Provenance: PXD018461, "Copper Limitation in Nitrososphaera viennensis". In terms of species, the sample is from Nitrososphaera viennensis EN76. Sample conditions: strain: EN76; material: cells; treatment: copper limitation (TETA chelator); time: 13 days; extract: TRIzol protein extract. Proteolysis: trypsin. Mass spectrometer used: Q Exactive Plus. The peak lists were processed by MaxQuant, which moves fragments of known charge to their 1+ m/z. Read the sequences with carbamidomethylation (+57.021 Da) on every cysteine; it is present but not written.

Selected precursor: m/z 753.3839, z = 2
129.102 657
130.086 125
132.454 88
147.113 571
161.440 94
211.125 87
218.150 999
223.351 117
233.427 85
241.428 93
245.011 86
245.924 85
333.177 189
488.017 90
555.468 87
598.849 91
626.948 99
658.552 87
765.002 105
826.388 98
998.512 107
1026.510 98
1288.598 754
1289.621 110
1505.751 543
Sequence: LNTDRPETVFDAK
Conf.: 90%
Modified residues: none
Theoretical neutral mass: 1504.7522 Da
Error: +0.7 ppm
Intensity explained: 71%
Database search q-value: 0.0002
Protein match: Putative UDP-N-acetylglucosamine 2-epimerase (wecB, A0A060HHY9)
Protein positions: 391-403
Residues whose order the peaks leave open: L1-V9
Fragment matches:
- y1-H2O, 129.102
- y1-NH3, 130.086
- y1, 147.113
- y2, 218.150
- y3, 333.177
- b9, 1026.510
- b11, 1288.598
- precursor, 1505.751